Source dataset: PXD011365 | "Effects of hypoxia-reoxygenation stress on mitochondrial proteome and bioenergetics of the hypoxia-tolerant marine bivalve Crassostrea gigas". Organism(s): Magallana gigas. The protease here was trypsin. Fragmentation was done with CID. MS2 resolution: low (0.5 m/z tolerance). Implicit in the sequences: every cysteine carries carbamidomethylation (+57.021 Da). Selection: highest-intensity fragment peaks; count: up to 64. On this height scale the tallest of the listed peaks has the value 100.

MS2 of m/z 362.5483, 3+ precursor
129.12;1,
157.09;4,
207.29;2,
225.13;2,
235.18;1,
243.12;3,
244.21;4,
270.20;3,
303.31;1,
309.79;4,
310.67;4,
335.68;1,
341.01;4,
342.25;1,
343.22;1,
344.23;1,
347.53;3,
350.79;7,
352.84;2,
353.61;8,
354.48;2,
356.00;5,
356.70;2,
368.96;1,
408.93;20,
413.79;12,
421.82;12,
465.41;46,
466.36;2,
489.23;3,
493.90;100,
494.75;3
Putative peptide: VGLVVGEEKR (prob. 99%)
Calculated mass: 1084.6241 Da
Precursor neutral mass: 1084.623 Da
Peak annotations: b3 (270.20), y5^2 (309.79), y7^2 (408.93), y8^2 (465.41), y9^2 (493.90)